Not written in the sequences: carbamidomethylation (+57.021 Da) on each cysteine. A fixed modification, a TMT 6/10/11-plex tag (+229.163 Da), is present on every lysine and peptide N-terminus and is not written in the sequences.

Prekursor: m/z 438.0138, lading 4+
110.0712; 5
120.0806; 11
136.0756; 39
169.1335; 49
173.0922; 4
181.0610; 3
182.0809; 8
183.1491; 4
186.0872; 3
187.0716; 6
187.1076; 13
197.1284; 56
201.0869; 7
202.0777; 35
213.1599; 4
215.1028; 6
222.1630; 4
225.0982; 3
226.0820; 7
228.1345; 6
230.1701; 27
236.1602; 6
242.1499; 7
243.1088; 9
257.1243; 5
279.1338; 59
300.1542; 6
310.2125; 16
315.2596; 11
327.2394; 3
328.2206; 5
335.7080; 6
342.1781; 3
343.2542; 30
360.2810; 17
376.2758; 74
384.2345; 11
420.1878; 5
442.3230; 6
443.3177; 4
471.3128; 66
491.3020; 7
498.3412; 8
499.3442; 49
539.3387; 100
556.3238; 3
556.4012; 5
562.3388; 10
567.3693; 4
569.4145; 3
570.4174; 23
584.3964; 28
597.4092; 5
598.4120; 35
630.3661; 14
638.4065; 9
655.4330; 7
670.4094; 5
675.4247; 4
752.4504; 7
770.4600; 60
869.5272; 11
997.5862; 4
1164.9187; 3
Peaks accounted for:
376.2758: y1
539.3387: y2
638.4065: y3
752.4504: y4
343.2542: b1
471.3128: b2
584.3964: b3
655.4330: b4
770.4600: b5
869.5272: b6
997.5862: b7
567.3693: b3-NH3
315.2596: a1
443.3177: a2
556.4012: a3
187.0716: internal AD
187.1076: internal DV-CO
215.1028: internal DV
228.1345: internal VQ
242.1499: internal QL
243.1088: internal QN
300.1542: internal LAD
342.1781: internal VQN
136.0756: imm. Y
230.1701: intact tag
Top hit: IQLADVQNVYK
Chance of being right: 99%
PTMs: only the fixed ones
Chemical formula: C74[13C]8H135N17[15N]2O22
Error: +1.3 ppm
Share of listed intensity explained: 51%
Bonds covered: 10 of 10
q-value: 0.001
From protein: Insulinase family protein (EU348_15440, A0A411DQ42)
Protein positions: 200-210
Residues whose order the peaks leave open: none

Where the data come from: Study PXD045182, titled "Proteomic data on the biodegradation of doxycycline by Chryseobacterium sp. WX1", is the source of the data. Taxon: Chryseobacterium sp. P567. Sample details: strain: WX1; material: cells; time: 24 h; medium: doxycycline degradation medium. Digest: trypsin. The instrument in this experiment was Orbitrap Exploris 480; ions were fragmented by HCD.